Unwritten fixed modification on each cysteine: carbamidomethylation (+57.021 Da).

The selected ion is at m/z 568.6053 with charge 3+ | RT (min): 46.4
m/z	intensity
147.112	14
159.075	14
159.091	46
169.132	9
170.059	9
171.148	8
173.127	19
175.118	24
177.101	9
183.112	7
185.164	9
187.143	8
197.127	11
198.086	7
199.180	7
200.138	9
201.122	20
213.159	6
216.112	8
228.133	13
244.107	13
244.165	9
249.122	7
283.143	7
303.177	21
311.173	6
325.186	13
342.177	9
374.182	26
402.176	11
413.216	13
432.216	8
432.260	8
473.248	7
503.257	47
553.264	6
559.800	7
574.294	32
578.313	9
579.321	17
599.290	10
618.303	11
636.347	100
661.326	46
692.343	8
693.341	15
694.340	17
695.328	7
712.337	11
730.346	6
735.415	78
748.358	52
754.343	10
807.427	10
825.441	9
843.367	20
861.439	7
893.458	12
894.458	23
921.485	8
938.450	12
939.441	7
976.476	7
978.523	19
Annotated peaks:
175.12 → y(1)
303.18 → y(2)
432.22 → y(3)
503.26 → y(4)
574.29 → y(5)
661.33 → y(6)
748.36 → y(7)
861.44 → y(8)
976.48 → y(9)
553.26 → y(10)++
228.13 → b(2)
342.18 → b(3)
413.22 → b(4)
599.29 → b(5)
843.37 → b(7)
730.35 → y(7)-H2O
938.45 → b(8)-H2O
200.14 → a(2)
159.09 → imm W
Top hit: INNAWEDLSSAAEQR [very strong]
Molecular formula: C71H110N22O27
Calculated mass: 1702.7911 Da
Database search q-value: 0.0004
Residues whose order the peaks leave open: I1-N2

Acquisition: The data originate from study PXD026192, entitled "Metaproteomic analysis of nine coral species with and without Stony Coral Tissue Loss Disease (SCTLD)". The sample: organism: Meandrina meandrites; material: coral nubbin (tissue with skeleton). Cleaved with trypsin. Which instrument? Orbitrap Fusion Lumos.